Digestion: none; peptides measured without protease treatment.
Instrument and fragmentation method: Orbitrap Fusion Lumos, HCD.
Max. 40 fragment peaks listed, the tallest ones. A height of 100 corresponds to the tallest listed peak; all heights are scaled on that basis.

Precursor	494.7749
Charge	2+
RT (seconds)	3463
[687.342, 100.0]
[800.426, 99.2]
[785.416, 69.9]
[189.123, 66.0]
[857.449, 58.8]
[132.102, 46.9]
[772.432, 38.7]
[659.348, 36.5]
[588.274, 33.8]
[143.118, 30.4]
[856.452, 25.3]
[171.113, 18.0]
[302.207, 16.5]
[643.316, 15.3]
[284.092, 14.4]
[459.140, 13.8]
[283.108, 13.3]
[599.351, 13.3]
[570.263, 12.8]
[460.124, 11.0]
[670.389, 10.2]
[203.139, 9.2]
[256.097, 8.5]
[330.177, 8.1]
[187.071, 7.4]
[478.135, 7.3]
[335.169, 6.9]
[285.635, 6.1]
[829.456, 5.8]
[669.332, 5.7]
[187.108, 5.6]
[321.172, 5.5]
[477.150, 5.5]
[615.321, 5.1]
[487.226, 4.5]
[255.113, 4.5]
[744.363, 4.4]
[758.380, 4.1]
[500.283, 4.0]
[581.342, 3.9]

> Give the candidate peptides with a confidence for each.
  SRDQTVLGL | 99%

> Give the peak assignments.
[(687.342, "b6"), (800.426, "b7"), (189.123, "y2"), (857.449, "b8"), (132.102, "y1"), (772.432, "a7"), (659.348, "a6"), (588.274, "b5"), (171.113, "y2-18"), (302.207, "y3"), (570.263, "b5-18"), (335.169, "b6-18^2"), (285.635, "b5-18^2"), (829.456, "a8"), (669.332, "b6-18"), (487.226, "b4")]

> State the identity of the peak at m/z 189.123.
m/z 189.123 is due to y2, that is, the last 2 residues (GL), charge 1+.

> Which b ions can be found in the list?
b4, b5, b6, b7 and b8.

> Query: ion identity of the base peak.
Identity of m/z 687.342: b6 - the first 6 residues (SRDQTV), charge 1+.

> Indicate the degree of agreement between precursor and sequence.
The computed m/z is 494.7747; the error is therefore +0.3 ppm.